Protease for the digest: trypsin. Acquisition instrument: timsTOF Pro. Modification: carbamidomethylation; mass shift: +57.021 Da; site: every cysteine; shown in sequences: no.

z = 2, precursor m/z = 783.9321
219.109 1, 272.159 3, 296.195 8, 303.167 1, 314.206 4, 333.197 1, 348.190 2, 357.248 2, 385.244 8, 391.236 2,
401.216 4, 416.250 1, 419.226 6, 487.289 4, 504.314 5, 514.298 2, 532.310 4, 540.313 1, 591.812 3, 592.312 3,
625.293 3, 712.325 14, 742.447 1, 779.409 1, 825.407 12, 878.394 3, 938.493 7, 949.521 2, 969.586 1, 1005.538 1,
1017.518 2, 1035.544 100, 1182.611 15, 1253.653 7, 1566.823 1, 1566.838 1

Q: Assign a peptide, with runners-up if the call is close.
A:
* LSLAFPIISFSSER [99%]

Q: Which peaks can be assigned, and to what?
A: 272.16 is internal SLA, 296.20 is b3-18, 314.21 is b3, 348.19 is internal ISF, 357.25 is a4, 385.24 is b4, 419.23 is internal SLAF, 504.31 is a5, 514.30 is b5-18, 532.31 is b5, 591.81 is y10^2, 592.31 is y10^2 13C, 625.29 is y5, 712.33 is y6, 742.45 is b7, 825.41 is y7, 938.49 is y8, 1035.54 is y9, 1182.61 is y10, 1253.65 is y11

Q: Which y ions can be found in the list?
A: y5, y6, y7, y8, y9, y10 and y11.